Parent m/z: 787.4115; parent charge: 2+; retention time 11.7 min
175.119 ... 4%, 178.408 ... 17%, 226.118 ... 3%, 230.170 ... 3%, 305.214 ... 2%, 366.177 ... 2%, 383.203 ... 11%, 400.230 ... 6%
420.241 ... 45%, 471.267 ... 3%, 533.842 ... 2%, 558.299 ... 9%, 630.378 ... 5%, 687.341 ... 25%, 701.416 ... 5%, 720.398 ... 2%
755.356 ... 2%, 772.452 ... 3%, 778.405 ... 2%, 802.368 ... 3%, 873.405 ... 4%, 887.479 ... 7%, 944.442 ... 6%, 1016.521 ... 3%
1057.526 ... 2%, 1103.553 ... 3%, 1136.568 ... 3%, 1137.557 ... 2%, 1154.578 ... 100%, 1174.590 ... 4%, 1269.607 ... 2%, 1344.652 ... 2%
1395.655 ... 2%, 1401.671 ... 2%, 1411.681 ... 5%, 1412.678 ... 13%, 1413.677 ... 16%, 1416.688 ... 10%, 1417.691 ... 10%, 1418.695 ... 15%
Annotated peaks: 175.119 [y1], 400.230 [y3], 471.267 [y4], 558.299 [y5], 687.341 [y6], 802.368 [y7], 873.405 [y8], 944.442 [y9], 1057.526 [y10], 1154.578 [y11], 420.241 [b1], 630.378 [b3], 701.416 [b4], 772.452 [b5], 887.479 [b6], 1016.521 [b7], 1103.553 [b8], 1174.590 [b9], 383.203 [y3-NH3], 1136.568 [y11-H2O], 1137.557 [y11-NH3], 778.405 [prec-H2O++], 226.118 [int PQ], 305.214 [tag ion]
Top candidate: (tmtpro)-DPLAADESAPQR [confident, 99%]
Molecular formula: C60[13C]7H109N17[15N]2O24; Calculated mass: 1572.8068 Da; Mass error: +1.0 ppm; Explained intensity: 71%; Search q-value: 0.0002; From protein: Protein LTV1 homolog (LTV1, Q96GA3); Protein's organism: Homo sapiens

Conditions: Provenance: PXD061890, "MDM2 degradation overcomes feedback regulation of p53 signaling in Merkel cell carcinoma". Source organism: Homo sapiens. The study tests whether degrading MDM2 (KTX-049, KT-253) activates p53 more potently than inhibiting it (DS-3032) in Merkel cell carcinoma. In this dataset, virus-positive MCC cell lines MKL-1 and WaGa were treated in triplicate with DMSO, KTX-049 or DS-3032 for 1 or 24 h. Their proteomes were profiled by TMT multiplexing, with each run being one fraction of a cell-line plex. Digest: trypsin. The fragmentation method was HCD, and the measurements were made on Orbitrap Fusion Lumos.